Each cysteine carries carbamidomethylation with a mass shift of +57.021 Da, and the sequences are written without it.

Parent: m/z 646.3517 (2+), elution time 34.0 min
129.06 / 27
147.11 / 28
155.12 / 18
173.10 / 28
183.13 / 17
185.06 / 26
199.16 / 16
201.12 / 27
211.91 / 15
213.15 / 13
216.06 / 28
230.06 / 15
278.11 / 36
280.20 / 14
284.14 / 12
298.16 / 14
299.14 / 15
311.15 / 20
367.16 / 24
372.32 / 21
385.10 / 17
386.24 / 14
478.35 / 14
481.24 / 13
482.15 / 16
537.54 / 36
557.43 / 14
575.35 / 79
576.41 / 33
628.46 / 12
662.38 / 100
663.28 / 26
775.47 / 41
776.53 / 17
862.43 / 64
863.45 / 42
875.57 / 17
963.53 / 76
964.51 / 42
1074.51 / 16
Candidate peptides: {"LSQTSISPSIMK": "firm"}
PTMs: none
Monoisotopic mass: 1290.6853 Da
Error: +2.7 ppm
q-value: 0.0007
Protein: Uncharacterized protein (LOC110255463, I3LVS2)
Protein's organism: Sus scrofa
Order taken from the database: L1-S2, S9-I10
Peak labels: 129.06: y(1)-H2O, 147.11: y(1), 173.10: a(2), 183.13: b(2)-H2O, 201.12: b(2), 278.11: y(2), 311.15: b(3)-H2O, 478.35: y(4), 575.35: y(5), 576.41: y(5) isotope, 662.38: y(6), 663.28: y(6) isotope, 775.47: y(7), 776.53: y(7) isotope, 862.43: y(8), 863.45: y(8) isotope, 963.53: y(9), 964.51: y(9) isotope, 1074.51: y(10)-NH3

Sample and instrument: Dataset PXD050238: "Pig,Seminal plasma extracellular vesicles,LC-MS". The sample was sourced from Sus scrofa domesticus. The digesting enzyme was trypsin. Acquisition: HCD on Orbitrap Fusion. Fragment tolerance: 0.5 m/z.